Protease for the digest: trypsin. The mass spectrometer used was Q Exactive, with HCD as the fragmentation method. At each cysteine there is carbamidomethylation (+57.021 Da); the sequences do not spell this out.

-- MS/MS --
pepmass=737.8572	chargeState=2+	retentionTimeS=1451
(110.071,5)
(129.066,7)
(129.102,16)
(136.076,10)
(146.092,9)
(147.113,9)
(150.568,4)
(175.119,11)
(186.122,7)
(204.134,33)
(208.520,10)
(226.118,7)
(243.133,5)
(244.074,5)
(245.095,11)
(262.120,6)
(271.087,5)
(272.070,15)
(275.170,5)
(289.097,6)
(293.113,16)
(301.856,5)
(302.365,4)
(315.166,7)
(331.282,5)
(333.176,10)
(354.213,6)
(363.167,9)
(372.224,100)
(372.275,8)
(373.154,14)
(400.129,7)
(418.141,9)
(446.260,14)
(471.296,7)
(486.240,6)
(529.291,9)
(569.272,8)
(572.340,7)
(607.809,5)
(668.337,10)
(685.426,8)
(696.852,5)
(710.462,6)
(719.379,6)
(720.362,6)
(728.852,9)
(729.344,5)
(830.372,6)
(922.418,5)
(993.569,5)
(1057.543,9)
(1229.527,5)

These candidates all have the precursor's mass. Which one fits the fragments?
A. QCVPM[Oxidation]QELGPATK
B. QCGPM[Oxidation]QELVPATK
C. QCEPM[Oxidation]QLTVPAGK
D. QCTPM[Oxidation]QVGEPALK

Final answer: C, QCEPM[Oxidation]QLTVPAGK. How many b and y ions does each candidate match? 2 for A, 2 for B, 10 for C and 2 for D.

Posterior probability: 99%
Peaks accounted for:
| m/z | ion |
|---|---|
| 129.066 | AG internal |
| 129.102 | y1-H2O |
| 147.113 | y1 |
| 186.122 | y2-H2O |
| 204.134 | y2 |
| 226.118 | PAG internal |
| 245.095 | PM[Oxidation] internal |
| 271.087 | b2-H2O |
| 272.070 | b2-NH3 |
| 275.170 | y3 |
| 289.097 | b2 |
| 354.213 | y4-H2O |
| 372.224 | y4 |
| 373.154 | PM[Oxidation]Q internal |
| 400.129 | b3-H2O |
| 418.141 | b3 |
| 471.296 | y5 |
| 486.240 | PM[Oxidation]QL internal |
| 529.291 | y10^2+ |
| 572.340 | y6 |
| 685.426 | y7 |
| 728.852 | parent-H2O^2+ |
| 729.344 | parent-NH3^2+ |
| 993.569 | y10-CH4SO |